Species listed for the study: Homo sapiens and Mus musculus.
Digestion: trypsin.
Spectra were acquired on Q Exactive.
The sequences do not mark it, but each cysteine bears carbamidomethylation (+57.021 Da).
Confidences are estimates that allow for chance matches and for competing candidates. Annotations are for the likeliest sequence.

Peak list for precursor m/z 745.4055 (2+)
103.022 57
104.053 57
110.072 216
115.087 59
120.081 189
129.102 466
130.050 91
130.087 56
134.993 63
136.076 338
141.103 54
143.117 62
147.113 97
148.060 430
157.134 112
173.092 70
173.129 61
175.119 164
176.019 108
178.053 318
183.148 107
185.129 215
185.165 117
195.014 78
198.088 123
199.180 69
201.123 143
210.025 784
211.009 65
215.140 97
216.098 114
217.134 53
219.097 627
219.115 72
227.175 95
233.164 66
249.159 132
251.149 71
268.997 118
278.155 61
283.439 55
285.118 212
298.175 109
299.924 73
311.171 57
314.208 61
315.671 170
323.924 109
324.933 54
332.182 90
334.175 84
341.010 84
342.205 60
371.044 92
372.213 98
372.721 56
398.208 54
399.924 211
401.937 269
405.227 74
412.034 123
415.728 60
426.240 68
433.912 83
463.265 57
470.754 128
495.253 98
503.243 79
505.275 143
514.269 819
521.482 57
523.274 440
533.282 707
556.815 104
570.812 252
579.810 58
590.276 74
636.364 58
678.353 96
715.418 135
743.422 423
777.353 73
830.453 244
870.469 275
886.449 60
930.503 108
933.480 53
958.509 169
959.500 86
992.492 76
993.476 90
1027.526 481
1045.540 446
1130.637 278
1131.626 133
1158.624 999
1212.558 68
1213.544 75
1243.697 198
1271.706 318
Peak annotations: y1 +E (148.060), y2 +A (219.097), y3 +L (332.182), b3 +RTF (405.227), b4 +Q (533.282), b6 +PL (743.422), b6^2 (372.213), b7 +S (830.453), b7^2 (415.728), b8 +Q (958.509), b9 +S (1045.540), b9^2 (523.274), b10 +L (1158.624), b10^2 (579.810), b11 +L (1271.706), b11^2 (636.364), y1-18 (130.050), b8-18^2 (470.754), b9-18 (1027.526), b9-18^2 (514.269), b10-18^2 (570.812), a10 (1130.637), internal LA-28 (157.134), internal LS-28 (173.129), internal LA (185.129), internal SQ-18 (198.088), internal LL-28 (199.180), internal LS (201.123), internal SQ (216.098), internal LL (227.175), internal PLS (298.175), internal SLL (314.208), immonium F (120.081)
Peptide candidates:
1. RTFQPLSQSLLAE	0.99
Modifications: none
Elemental formula: C66H108N18O21
Monoisotopic mass: 1488.7936 Da
Precursor error: +1.9 ppm
Matched intensity: 52%
Backbone bonds with an ion: 9 of 12
Source protein: Pentatricopeptide repeat-containing protein 2, mitochondrial (PTCD2, Q8WV60)
Species: Homo sapiens
Stretches of unproven order: R1-F3, P5-L6